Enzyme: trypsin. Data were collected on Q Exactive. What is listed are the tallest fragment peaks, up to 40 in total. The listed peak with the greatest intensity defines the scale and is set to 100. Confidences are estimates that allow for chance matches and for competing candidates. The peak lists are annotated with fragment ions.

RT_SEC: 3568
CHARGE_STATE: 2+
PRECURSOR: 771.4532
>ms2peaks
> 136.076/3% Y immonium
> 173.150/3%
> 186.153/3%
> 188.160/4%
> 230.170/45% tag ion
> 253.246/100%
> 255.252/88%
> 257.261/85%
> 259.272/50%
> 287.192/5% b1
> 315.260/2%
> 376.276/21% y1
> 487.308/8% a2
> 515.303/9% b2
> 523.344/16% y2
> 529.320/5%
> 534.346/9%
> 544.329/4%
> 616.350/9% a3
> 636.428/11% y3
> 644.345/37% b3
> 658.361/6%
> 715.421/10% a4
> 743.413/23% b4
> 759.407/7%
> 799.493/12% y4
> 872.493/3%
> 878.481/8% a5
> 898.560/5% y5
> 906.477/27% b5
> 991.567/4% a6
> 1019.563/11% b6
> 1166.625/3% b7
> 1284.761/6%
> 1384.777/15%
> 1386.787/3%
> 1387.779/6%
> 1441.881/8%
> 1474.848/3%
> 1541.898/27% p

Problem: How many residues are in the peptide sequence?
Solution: 8 amino acid residues.

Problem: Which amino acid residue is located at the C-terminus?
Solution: It is lysine (K).

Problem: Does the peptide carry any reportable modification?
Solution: Yep: a TMT 6/10/11-plex tag on the N-terminus, succinylation on K2 and a TMT 6/10/11-plex tag on K8.

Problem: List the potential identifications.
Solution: [TMT6plex]-GK[Succinyl]EVYLFK[TMT6plex] - 90%

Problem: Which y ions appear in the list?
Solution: y1, y2, y3, y4 and y5.

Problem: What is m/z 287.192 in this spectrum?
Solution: For m/z 287.192, the assignment is b1: the first residue (G), charge 1+.

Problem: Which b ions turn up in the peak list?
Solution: b1, b2, b3, b4, b5, b6 and b7.